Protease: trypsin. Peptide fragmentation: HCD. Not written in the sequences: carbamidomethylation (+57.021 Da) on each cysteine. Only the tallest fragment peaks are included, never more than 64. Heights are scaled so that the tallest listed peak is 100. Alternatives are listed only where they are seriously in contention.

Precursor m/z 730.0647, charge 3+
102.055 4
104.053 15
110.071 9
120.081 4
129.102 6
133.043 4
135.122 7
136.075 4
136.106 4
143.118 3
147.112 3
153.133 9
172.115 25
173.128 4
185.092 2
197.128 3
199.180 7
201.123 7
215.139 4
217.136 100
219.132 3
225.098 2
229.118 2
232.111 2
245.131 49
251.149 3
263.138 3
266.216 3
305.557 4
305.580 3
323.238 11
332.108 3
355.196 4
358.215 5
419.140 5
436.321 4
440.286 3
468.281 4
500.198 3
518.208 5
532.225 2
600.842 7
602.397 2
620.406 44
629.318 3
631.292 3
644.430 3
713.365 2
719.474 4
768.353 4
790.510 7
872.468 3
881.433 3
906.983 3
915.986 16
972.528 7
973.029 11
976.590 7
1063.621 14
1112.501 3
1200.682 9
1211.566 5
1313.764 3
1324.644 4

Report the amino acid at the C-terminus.
Lysine (K).

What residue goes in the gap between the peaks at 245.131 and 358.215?
The separation is 113.084, consistent with leucine or isoleucine (L/I) at residue mass 113.084.

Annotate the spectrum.
immonium E = 102.06; immonium M = 104.05; immonium H = 110.07; y1-H2O = 135.12; y1-NH3 = 136.11; y1 = 153.13; internal IS-CO = 173.13; internal PS = 185.09; internal VP = 197.13; internal IS = 201.12; a2 = 217.14; internal HS = 225.10; b2 = 245.13; internal LH = 251.15; y2 = 266.22; y3 = 323.24; internal SED = 332.11; internal AVPS = 355.20; b3 = 358.22; internal SSED = 419.14; y4 = 436.32; internal PSLGL = 468.28; y11++ = 600.84; y6-H2O = 602.40; y6 = 620.41; y7 = 719.47; y8 = 790.51; y16++ = 872.47; y17-H2O++ = 906.98; y17++ = 915.99; y18++ = 972.53; y18++ iso1 = 973.03; y9 = 976.59; y10 = 1063.62; y11 = 1200.68; y12 = 1313.76

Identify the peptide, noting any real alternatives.
MLISSEDVLHSWAVPSLGLK[Label:13C(6)]
Confidence: 0.99
Alternatives: none found

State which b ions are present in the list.
b2 and b3.

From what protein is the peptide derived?
Cytochrome c oxidase subunit 2 (Mtco2, P00405), residues 152 to 171; it is shared, with other genes numbering 1.

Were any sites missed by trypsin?
Missed sites: 0.

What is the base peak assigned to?
The peak at m/z 217.136 comes from a2, that is, the first 2 residues (ML), charge 1+, minus CO.